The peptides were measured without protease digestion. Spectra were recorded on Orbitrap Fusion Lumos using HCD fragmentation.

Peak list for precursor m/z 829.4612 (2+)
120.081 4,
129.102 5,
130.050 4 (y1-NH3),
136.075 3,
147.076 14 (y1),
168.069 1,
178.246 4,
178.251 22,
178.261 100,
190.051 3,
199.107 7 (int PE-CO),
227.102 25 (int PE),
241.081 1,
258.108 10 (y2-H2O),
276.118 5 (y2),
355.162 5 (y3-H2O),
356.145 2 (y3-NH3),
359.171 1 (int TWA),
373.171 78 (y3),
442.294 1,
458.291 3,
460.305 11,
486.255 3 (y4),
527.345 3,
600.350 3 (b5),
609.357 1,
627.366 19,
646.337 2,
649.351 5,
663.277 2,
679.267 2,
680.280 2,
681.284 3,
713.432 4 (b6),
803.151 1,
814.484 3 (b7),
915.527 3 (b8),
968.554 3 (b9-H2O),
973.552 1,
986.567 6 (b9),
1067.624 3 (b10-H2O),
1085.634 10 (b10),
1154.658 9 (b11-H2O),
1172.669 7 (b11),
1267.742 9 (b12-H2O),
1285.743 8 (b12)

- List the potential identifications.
  LKTWALTTAVSIPEQ - very strong